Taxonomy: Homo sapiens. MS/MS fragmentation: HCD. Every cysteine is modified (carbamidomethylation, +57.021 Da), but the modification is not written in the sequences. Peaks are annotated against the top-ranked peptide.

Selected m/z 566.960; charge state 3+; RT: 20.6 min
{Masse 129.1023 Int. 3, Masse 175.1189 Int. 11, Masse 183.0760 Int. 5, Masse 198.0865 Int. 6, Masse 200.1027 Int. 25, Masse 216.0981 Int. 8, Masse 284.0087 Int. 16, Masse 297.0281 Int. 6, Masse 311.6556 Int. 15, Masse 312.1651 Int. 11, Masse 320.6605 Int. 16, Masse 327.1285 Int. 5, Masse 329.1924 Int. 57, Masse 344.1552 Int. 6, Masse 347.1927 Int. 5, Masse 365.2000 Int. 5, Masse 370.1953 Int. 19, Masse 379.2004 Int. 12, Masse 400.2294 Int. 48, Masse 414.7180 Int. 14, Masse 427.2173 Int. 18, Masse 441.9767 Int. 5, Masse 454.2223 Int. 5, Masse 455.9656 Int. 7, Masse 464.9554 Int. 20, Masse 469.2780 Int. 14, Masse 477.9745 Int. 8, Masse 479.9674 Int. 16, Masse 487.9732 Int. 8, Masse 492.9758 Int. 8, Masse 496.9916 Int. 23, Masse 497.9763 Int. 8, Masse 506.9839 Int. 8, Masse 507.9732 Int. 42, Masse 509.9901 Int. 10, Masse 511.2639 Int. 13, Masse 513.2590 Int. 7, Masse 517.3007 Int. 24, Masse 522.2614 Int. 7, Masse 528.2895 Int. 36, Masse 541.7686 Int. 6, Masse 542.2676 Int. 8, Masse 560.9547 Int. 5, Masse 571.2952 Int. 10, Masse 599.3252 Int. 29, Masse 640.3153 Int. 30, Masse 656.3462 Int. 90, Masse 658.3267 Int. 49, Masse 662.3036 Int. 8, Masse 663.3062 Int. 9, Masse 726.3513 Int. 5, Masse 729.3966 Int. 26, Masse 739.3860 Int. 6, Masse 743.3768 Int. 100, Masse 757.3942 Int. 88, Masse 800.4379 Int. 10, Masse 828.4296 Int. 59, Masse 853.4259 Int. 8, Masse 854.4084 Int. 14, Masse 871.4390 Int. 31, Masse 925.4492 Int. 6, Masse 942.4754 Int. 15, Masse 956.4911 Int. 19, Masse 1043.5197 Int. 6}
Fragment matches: 175.1189 y1, 329.1924 y3, 400.2294 y4, 528.2895 y5, 599.3252 y6, 656.3462 y7, 743.3768 y8, 871.4390 y9, 942.4754 y10, 571.2952 b5, 658.3267 b6, 757.3942 b7, 379.2004 b7²⁺, 828.4296 b8, 414.7180 b8²⁺, 956.4911 b9, 1043.5197 b10, 522.2614 b10²⁺, 312.1651 y3-NH3, 511.2639 y5-NH3, 726.3513 y8-NH3, 853.4259 y9-H2O, 854.4084 y9-NH3, 427.2173 y9-H2O²⁺, 925.4492 y10-NH3, 640.3153 b6-H2O, 320.6605 b6-H2O²⁺, 739.3860 b7-H2O, 370.1953 b7-H2O²⁺, 513.2590 b10-H2O²⁺, 541.7686 b11-H2O²⁺, 542.2676 b11-NH3²⁺, 729.3966 a7, 800.4379 a8, 560.9547 precursor-H2O³⁺, 198.0865 QS-H2O internal, 200.1027 AQ internal, 216.0981 QS internal, 344.1552 AQSG internal
Putative peptide: RQQGTSVAQSGAQAPGR
Match confidence: 99%
Modifications: none
Chemical formula: C67H115N27O25
Monoisotopic mass: 1697.8557 Da
Share of listed intensity explained: 77%
Protein match: DNA-binding protein REPIN1 (REPIN1, Q9BWE0)
Residues: 39-55
Species: Homo sapiens
Precursor neutral mass: 1697.858 Da
Order not fixed by the main ion series: R1-T5, P15-G16